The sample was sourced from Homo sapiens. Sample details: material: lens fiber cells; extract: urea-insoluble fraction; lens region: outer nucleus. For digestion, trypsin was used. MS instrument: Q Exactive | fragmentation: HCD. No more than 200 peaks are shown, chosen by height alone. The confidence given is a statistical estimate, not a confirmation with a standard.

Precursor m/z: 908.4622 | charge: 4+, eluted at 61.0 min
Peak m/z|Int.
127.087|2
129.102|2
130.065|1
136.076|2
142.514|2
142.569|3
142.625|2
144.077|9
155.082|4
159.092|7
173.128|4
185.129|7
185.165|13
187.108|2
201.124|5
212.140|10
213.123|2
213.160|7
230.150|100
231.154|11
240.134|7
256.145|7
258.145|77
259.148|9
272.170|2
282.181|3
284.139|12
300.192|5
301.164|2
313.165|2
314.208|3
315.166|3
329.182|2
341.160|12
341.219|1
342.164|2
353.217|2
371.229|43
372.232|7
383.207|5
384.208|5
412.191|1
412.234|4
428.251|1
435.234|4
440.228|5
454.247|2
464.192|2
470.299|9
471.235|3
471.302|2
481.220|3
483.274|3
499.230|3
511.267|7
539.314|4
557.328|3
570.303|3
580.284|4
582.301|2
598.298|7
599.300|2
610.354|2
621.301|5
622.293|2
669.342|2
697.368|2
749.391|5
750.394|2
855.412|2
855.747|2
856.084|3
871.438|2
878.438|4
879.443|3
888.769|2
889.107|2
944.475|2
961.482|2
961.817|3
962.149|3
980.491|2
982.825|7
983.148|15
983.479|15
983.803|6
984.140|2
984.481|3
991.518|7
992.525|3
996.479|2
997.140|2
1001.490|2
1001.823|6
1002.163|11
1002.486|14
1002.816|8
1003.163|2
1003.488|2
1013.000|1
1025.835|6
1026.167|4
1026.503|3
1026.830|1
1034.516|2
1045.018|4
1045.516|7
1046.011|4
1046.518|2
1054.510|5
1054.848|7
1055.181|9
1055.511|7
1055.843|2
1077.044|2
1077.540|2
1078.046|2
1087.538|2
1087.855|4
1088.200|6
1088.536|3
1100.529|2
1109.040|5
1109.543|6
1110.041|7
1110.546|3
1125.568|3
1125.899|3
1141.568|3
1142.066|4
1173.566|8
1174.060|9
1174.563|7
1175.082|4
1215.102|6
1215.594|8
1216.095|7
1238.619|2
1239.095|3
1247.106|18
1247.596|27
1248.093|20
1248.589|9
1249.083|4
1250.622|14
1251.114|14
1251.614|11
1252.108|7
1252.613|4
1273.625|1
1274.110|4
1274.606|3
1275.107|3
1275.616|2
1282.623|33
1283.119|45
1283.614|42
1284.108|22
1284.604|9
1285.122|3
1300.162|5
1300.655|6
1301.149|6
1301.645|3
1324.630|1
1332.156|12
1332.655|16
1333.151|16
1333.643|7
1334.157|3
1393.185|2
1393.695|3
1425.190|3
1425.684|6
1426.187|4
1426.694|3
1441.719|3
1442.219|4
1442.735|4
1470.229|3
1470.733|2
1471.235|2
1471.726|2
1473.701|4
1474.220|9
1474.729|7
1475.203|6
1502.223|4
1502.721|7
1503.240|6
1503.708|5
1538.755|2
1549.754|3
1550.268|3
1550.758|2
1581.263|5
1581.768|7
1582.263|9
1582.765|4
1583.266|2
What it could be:
1. (cam)-SIIVSAGPWVAFEQSNFRGEM(ox)FILEKGEYPR - 70%
Neutral mass: 3629.820 Da
Explained peaks:
- 272.170: y2
- 435.234: y3
- 621.301: y5
- 749.391: y6
- 878.438: y7
- 991.518: y8
- 944.475: y15^2
- 1001.490: y16^2
- 1045.018: y17^2
- 1109.040: y18^2
- 1173.566: y19^2
- 1247.106: y20^2
- 1282.623: y21^2
- 855.412: y21^3
- 1332.156: y22^2
- 1425.190: y23^2
- 1473.701: y24^2
- 982.825: y24^3
- 1502.223: y25^2
- 1001.823: y25^3
- 1581.263: y27^2
- 1054.510: y27^3
- 1087.538: y28^3
- 258.145: b2
- 371.229: b3
- 470.299: b4
- 557.328: b5
- 1441.719: b25^2
- 1077.044: y18-CH4SO^2
- 1100.529: y18-NH3^2
- 1141.568: y19-CH4SO^2
- 1215.102: y20-CH4SO^2
- 1250.622: y21-CH4SO^2
- 1273.625: y21-H2O^2
- 1274.110: y21-NH3^2
- 1393.185: y23-CH4SO^2
- 1470.229: y25-CH4SO^2
- 240.134: b2-H2O
- 353.217: b3-H2O
- 539.314: b5-H2O
- 610.354: b6-H2O
- 230.150: a2
- 127.087: internal GP-CO
- 155.082: internal GP
- 185.165: internal IV-CO
- 187.108: internal VS
- 213.160: internal IV
- 256.145: internal PW-CO
- 282.181: internal IVS-H2O
- 284.139: internal PW
- 300.192: internal IVS
- 315.166: internal EKG
- 341.160: internal GPW
- 383.207: internal PWV
- 428.251: internal LEKG
- 440.228: internal GPWV
- 454.247: internal PWVA
- 136.076: immonium Y
- 159.092: immonium W
- 231.154: a2 isotope
- 259.148: b2 isotope
- 342.164: internal GPW isotope
- 372.232: b3 isotope
- 471.302: b4 isotope
- 750.394: y6 isotope
- 855.747: y21^3 isotope
- 856.084: y21^3 2nd isotope
- 879.443: y7 isotope
- 992.525: y8 isotope
- 1002.163: y25^3 isotope
- 1045.516: y17^2 isotope
- 1046.011: y17^2 2nd isotope
- 1046.518: y17^2 3rd isotope
- 1054.848: y27^3 isotope
- 1055.181: y27^3 2nd isotope
- 1055.511: y27^3 3rd isotope
- 1077.540: y18-CH4SO^2 isotope
- 1078.046: y18-CH4SO^2 2nd isotope
- 1109.543: y18^2 isotope
- 1110.041: y18^2 2nd isotope
- 1110.546: y18^2 3rd isotope
- 1142.066: y19-CH4SO^2 isotope
- 1174.060: y19^2 isotope
- 1174.563: y19^2 2nd isotope
- 1215.594: y20-CH4SO^2 isotope
- 1216.095: y20-CH4SO^2 2nd isotope
- 1251.114: y21-CH4SO^2 isotope
- 1251.614: y21-CH4SO^2 2nd isotope
- 1252.108: y21-CH4SO^2 3rd isotope
- 1274.606: y21-NH3^2 isotope
- 1275.107: y21-NH3^2 2nd isotope
- 1275.616: y21-NH3^2 3rd isotope
- 1283.119: y21^2 isotope
- 1283.614: y21^2 2nd isotope
- 1284.108: y21^2 3rd isotope
- 1332.655: y22^2 isotope
- 1333.151: y22^2 2nd isotope
- 1333.643: y22^2 3rd isotope
- 1393.695: y23-CH4SO^2 isotope
- 1425.684: y23^2 isotope
- 1426.187: y23^2 2nd isotope
- 1426.694: y23^2 3rd isotope
- 1442.219: b25^2 isotope
- 1470.733: y25-CH4SO^2 isotope
- 1471.235: y25-CH4SO^2 2nd isotope
- 1471.726: y25-CH4SO^2 3rd isotope
- 1502.721: y25^2 isotope
- 1581.768: y27^2 isotope
- 1582.263: y27^2 2nd isotope
- 1582.765: y27^2 3rd isotope